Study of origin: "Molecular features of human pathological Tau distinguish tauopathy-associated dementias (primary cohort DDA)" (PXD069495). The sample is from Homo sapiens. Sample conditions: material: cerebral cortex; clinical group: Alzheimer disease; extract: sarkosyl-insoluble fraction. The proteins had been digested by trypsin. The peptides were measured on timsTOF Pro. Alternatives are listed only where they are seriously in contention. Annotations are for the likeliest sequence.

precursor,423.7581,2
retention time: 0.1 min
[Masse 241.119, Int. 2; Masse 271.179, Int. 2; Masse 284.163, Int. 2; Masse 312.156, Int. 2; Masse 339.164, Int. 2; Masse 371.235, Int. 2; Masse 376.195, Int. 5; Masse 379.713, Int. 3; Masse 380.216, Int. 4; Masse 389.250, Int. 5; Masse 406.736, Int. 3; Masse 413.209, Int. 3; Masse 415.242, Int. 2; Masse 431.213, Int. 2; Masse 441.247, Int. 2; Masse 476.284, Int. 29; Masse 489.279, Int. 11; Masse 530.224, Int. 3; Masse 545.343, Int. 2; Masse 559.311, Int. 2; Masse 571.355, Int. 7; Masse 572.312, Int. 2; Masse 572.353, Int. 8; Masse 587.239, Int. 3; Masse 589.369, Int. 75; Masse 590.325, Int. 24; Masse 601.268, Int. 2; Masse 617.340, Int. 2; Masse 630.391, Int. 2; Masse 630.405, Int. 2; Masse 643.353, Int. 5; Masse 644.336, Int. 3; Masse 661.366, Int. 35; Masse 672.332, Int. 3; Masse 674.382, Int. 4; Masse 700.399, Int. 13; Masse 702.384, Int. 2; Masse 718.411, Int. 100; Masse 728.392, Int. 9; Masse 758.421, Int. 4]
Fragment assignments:
* 241.119 = b2-NH3
* 271.179 = y2-NH3
* 389.250 = y3
* 415.242 = prec-NH3^2
* 431.213 = internal-ELST
* 476.284 = y4
* 559.311 = b5
* 571.355 = y5-H2O
* 589.369 = y5
* 700.399 = y6-H2O
* 718.411 = y6
Top candidate: KELSTLR
Probability correct: 99%
Chemical formula: C36H67N11O12
Calculated mass: 845.4971 Da
Mass error: +5.4 ppm
Bond coverage: 5 of 6
Specificity: one end was not made by the enzyme
Residues whose order the peaks leave open: L6-R7